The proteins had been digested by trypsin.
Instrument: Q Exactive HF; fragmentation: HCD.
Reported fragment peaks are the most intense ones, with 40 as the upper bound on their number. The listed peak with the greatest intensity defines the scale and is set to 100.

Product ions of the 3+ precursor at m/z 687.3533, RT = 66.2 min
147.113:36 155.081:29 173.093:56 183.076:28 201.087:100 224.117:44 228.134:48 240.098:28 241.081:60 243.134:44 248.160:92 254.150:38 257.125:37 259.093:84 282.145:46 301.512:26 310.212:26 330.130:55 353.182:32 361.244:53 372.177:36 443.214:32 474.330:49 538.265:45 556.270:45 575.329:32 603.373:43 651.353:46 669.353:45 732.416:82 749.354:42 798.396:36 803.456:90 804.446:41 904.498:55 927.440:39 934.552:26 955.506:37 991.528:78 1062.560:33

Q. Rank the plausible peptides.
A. EAVQQIEEAASTAEELLTK
Chance of being right: 99%
Lower-ranked matches: n/a

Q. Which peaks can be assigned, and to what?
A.
147.113,y1+
248.160,y2+
361.244,y3+
474.330,y4+
603.373,y5+
732.416,y6+
803.456,y7+
904.498,y8+
991.528,y9+
1062.560,y10+
201.087,b2+
556.270,b5+
669.353,b6+
798.396,b7+
927.440,b8+
183.076,b2-H2O+
282.145,b3-H2O+
538.265,b5-H2O+
651.353,b6-H2O+
173.093,a2+
228.134,internal VQ
241.081,internal EE-H2O
243.134,internal IE
257.125,internal QQ
259.093,internal EE
330.130,internal EEA
372.177,internal IEE
443.214,internal IEEA

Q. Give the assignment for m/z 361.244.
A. m/z 361.244 is identified as y3+, representing the last 3 residues (LTK), charge 1+.

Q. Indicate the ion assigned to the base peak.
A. The peak at m/z 201.087 belongs to b2+, i.e. the first 2 residues (EA), charge 1+.